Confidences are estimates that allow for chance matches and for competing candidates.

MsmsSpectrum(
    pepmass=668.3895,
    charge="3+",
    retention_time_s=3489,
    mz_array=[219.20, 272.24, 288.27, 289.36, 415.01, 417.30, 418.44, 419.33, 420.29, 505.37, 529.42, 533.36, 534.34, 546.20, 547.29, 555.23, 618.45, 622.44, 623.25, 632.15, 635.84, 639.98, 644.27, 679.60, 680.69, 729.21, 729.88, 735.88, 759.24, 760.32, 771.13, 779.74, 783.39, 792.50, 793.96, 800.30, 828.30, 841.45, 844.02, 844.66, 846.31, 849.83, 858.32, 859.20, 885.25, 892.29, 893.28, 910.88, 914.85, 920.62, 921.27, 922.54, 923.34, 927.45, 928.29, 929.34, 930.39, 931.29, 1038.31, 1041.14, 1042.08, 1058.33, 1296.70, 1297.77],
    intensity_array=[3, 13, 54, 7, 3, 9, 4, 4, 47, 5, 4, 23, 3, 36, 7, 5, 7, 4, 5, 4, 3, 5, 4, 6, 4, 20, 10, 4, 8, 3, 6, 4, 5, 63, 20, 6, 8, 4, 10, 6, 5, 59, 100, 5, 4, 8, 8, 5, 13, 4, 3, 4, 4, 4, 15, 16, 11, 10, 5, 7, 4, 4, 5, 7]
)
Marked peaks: 288.27 (y2 +LR), 417.30 (y3 +E), 546.20 (y4 +E), 679.60 (y11^2), 735.88 (y12^2 +I), 792.50 (y13^2 +L), 420.29 (b1 +[iTRAQ8plex]-D), 533.36 (b2 +L), 729.21 (b10^2), 793.96 (b11^2 +E), 858.32 (b12^2 +E), 914.85 (b13^2 +L), 505.37 (a2), 618.45 (a3), 534.34 (b2 13C), 547.29 (y4 13C)
Peptide call: [iTRAQ8plex]-DLILSVLQRDEELR (prob. 90%)
Modified residues: an iTRAQ 8-plex tag on the N-terminus | Molecular formula: C80[13C]7H151N24[15N]O28 | Calculated monoisotopic mass: 2002.1366 Da | Precursor error: +5.0 ppm | Share of listed intensity explained: 55% | Bonds covered: 7 of 13 | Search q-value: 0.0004 | Precursor neutral mass: 2002.147 Da

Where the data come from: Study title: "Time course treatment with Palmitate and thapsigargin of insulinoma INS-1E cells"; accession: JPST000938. The sample was taken from Rattus rattus. The digesting enzyme was trypsin. Acquisition: CID on LTQ Orbitrap Velos. Fragment m/z values are accurate only to about 0.5.